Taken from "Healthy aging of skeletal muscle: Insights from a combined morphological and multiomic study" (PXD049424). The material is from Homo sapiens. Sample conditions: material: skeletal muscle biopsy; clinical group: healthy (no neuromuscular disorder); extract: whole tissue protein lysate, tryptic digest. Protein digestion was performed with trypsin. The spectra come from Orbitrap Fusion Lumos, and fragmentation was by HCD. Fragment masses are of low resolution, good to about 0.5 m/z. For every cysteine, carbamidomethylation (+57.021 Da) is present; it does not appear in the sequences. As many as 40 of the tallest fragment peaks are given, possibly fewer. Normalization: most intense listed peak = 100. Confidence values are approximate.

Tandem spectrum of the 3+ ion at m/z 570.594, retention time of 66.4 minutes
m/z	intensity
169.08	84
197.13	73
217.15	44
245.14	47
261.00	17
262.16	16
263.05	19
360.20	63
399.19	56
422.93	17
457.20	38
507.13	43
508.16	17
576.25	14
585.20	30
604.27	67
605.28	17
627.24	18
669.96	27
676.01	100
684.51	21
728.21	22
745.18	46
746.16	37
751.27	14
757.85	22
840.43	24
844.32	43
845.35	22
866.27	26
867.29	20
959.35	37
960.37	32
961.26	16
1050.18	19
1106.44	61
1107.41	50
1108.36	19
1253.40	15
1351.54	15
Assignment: PVYPFFDVCWHDK [0.90]
Modified residues: only the fixed ones; Molecular formula: C83H108N18O20S; Calculated monoisotopic mass: 1708.7708 Da; Backbone bonds with an ion: 9 of 12; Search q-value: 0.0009; Protein match: Tripartite motif-containing protein 72 (TRIM72, Q6ZMU5); Location: 448-460; Species: Homo sapiens; Precursor neutral mass: 1708.760 Da; Residues whose order the peaks leave open: P1-V2, H11-K13
Peaks accounted for:
mz,ion
399.19,y3
585.20,y4
745.18,y5
844.32,y6
422.93,y6++
959.35,y7
1106.44,y8
1253.40,y9
627.24,y9++
676.01,y10++
197.13,b2
360.20,b3
457.20,b4
604.27,b5
751.27,b6
866.27,b7
728.21,y5-NH3
169.08,a2
576.25,a5
605.28,b5 isotope
845.35,y6 isotope
1107.41,y8 isotope